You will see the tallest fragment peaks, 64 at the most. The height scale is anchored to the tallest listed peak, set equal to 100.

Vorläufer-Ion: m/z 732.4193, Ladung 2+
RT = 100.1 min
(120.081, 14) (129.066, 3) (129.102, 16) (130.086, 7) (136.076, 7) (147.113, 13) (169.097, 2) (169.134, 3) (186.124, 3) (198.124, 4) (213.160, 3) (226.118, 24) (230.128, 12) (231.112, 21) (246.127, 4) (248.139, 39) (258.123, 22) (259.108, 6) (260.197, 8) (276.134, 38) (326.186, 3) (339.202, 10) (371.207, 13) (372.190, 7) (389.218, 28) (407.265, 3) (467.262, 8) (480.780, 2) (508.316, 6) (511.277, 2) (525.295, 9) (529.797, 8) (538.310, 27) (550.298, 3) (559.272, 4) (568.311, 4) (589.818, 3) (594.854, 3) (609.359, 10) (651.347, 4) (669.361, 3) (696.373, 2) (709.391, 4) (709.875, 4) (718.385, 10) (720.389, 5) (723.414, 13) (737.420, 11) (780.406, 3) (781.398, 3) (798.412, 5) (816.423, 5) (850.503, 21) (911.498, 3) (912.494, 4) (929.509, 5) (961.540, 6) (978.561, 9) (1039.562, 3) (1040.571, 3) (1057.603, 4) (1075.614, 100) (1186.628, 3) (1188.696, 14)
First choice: QFLPQLQTTFLK, probability 99%
Modified residues: none; Chemical formula: C70H110N16O18; Calculated monoisotopic mass: 1462.8184 Da; Precursor error: +3.9 ppm; Share of listed intensity explained: 79%; Protein: EIF-2-alpha kinase activator GCN1 (LOC113504678, A0A7E5WRW0); Protein positions: 2412-2423; Observed mass: 1462.824 Da
Identified fragments: immonium F 120.081 | y1-H2O 129.102 | y1-NH3 130.086 | y1 147.113 | int PQ-CO 198.124 | int PQ 226.118 | a2 248.139 | b2-H2O 258.123 | b2-NH3 259.108 | y2 260.197 | b2 276.134 | int LPQ 339.202 | b3-H2O 371.207 | b3-NH3 372.190 | b3 389.218 | y3 407.265 | int PQLQ 467.262 | y8-H2O²⁺ 480.780 | y4 508.316 | y9-NH3²⁺ 529.797 | y9²⁺ 538.310 | int PQLQT 568.311 | y10²⁺ 594.854 | y5 609.359 | y6-NH3 720.389 | p-H2O²⁺ 723.414 | y6 737.420 | y7 850.503 | y8-NH3 961.540 | y8 978.561 | b9-H2O 1039.562 | b9-H2O M+1 1040.571 | y9-H2O 1057.603 | y9 1075.614 | b10-H2O 1186.628 | y10 1188.696

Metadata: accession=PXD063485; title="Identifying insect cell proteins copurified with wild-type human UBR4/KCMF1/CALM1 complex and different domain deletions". Taxonomy: Trichoplusia ni. Recorded for this sample: strain: High Five cells; material: purified recombinant human UBR4/KCMF1/CALM1 complex with copurified insect proteins; extract: HisTrap affinity and size-exclusion purification. The peptides result from digestion with trypsin. Acquisition: HCD on Orbitrap Exploris 480.